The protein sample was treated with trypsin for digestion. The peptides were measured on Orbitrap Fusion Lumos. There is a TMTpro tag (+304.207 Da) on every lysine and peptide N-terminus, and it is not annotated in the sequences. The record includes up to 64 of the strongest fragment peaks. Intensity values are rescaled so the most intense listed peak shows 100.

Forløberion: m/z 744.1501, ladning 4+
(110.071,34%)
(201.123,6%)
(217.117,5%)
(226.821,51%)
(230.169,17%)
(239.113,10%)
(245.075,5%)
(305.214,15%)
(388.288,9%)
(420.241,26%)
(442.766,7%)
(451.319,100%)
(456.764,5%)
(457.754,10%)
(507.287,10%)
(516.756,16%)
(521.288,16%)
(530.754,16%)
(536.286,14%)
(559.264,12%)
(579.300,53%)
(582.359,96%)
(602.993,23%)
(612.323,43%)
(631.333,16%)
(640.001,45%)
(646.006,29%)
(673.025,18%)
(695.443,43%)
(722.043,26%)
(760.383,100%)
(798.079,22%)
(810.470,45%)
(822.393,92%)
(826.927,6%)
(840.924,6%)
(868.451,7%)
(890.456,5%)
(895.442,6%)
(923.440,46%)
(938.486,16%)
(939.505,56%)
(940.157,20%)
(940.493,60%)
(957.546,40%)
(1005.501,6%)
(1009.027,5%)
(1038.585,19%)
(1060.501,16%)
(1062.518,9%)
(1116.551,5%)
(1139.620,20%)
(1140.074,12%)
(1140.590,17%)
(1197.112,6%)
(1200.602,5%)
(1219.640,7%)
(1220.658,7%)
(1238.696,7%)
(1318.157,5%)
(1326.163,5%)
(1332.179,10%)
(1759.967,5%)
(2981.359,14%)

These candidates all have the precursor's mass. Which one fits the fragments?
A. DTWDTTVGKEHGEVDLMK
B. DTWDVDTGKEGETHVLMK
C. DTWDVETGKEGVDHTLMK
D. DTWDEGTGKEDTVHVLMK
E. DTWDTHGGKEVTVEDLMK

Choose E, DTWDTHGGKEVTVEDLMK. b and y ions with a match: 14 for A, 9 for B, 9 for C, 9 for D and 25 for E.

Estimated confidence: almost certain
Peak assignments: immonium H 110.071, internal VT 201.123, internal TH 239.113, internal ED 245.075, tag ion 305.214, b1+ 420.241, y1+ 451.319, b2+ 521.288, b6++ 530.754, b9+++ 536.286, b7++ 559.264, b10+++ 579.300, y2+ 582.359, b11+++ 612.323, b12+++ 646.006, y3+ 695.443, b14+++ 722.043, b15+++ 760.383, b16+++ 798.079, y4+ 810.470, b4+ 822.393, b10++ 868.451, a5+ 895.442, b5+ 923.440, y5+ 939.505, y12++ 957.546, b13-H2O++ 1009.027, y6+ 1038.585, b6+ 1060.501, y7+ 1139.620, b15++ 1140.074, y8+ 1238.696